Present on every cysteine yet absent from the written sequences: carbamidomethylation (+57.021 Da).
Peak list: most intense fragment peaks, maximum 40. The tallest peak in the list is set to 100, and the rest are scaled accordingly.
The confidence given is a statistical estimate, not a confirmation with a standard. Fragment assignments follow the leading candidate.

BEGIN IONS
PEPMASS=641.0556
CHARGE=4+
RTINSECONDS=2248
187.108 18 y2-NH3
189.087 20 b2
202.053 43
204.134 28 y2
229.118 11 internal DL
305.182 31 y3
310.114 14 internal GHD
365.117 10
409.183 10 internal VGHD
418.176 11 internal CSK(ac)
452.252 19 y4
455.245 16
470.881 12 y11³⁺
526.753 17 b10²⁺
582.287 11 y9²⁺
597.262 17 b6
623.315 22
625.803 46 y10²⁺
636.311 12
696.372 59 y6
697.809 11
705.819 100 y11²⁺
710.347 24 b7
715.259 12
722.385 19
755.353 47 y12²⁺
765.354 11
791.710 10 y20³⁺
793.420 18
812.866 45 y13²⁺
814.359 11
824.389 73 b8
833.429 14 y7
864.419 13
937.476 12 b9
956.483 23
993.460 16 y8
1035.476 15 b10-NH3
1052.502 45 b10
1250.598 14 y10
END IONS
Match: STVGHDLNLDVCSK(ac)CHPFFTGK
Confidence: high
PTMs: acetylation on K14 | Formula: C111H169N31O35S2 | Calculated mass: 2560.1839 Da | Precursor error: +3.7 ppm | Share of listed intensity explained: 77% | Cleavages seen: 15 of 21 | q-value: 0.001 | Residues the ladder does not order: S1-T2, V3-D6, P17-F18, G21-K22

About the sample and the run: Conditions of this sample: method: data-dependent acquisition. Peptides were produced with trypsin as the protease. Precursors were fragmented using HCD.